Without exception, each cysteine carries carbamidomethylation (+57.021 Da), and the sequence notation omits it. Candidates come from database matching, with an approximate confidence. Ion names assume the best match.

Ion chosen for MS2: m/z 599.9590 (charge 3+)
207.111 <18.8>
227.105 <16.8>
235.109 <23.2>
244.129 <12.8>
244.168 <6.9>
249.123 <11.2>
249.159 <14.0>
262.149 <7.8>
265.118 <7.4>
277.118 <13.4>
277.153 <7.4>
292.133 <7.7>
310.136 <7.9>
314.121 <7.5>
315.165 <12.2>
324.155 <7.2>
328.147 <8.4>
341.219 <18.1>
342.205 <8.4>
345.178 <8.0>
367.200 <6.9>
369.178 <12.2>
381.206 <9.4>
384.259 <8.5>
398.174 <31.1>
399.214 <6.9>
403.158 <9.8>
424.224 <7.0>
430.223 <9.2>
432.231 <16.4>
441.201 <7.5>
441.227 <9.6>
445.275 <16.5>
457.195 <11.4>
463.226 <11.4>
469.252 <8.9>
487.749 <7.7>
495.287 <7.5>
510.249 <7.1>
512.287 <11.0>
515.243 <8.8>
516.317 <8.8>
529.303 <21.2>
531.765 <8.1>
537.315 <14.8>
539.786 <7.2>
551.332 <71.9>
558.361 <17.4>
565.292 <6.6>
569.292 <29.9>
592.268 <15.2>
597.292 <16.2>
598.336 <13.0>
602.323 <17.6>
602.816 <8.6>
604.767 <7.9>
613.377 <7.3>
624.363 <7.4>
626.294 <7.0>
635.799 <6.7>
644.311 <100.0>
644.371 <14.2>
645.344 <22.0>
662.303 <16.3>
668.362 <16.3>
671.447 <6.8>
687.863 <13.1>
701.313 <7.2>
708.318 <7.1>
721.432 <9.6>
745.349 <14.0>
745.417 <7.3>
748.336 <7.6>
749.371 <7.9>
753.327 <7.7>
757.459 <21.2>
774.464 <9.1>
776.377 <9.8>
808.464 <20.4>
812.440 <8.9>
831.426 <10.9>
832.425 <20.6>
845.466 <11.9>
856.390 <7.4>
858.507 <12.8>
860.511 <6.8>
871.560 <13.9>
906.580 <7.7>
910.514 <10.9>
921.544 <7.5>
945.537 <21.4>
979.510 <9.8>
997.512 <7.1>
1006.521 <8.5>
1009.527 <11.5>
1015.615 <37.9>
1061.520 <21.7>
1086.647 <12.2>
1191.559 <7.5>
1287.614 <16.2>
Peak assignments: y(3) 432.231, y(4) 569.292, y(5) 668.362, y(6) 831.426, y(8) 1061.520, y(10) 1287.614, y(10)++ 644.311, b(2) 235.109, b(3) 398.174, y(10)-NH3++ 635.799, a(2) 207.111, int(PETE) 457.195
First choice: AYYLPETEYVHWAR (0.99)
Chemical formula: C86H116N20O23
Precursor mass error: +1.6 ppm
Share of listed intensity explained: 23%
Neutral mass: 1796.855 Da

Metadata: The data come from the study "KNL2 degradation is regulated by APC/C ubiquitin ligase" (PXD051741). Sample: Arabidopsis thaliana. Recorded for this sample: extract: IgG bead affinity purification, in-gel tryptic digest. Digest: trypsin. The experiment used maXis as its mass spectrometer.